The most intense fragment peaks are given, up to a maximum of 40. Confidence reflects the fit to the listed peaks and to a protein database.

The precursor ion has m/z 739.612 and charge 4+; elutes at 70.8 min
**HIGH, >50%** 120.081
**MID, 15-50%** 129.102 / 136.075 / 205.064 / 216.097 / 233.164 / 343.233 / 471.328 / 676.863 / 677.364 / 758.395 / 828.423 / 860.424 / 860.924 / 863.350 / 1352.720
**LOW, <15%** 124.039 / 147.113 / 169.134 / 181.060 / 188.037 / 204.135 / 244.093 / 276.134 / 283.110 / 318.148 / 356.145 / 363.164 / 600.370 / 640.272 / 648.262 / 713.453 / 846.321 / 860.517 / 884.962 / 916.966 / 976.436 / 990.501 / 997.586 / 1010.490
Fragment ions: imm. F = 120.081, y1-H2O = 129.102, imm. Y = 136.075, y1 = 147.113, int GM(ox) = 205.064, b2 = 216.097, int EN = 244.093, int QF = 276.134, int LGM(ox) = 318.148, y3 = 343.233, int PEE = 356.145, b3 = 363.164, y4 = 471.328, y5 = 600.370, int PEEHF = 640.272, y11(2+) = 676.863, y11(2+) M+1 = 677.364, y6 = 713.453, y12(2+) = 758.395, y14-CH4SO(2+) = 828.423, b7-NH3 = 846.321, y14(2+) = 860.424, y7 = 860.517, y14(2+) M+1 = 860.924, b7 = 863.350, y15-CH4SO(2+) = 884.962, y15(2+) = 916.966, b8 = 976.436, y16(2+) = 990.501, y8 = 997.586, y11 = 1352.720
Candidate: SQFQENELFLGM(ox)YPEEHFIEKPVK (99%)
Mods: oxidation on M12; Intensity explained: 87%; Bonds covered: 15 of 23; Protein's organism: Homo sapiens

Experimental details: The analysed material came from Homo sapiens. Conditions of this sample: clinical group: histologically normal; time: adult; material: B cells; extract: basic reversed-phase peptide fractionation; method: basic reversed-phase fractionation, LTQ Orbitrap Elite; fraction: 14. Method used for fragmentation: HCD.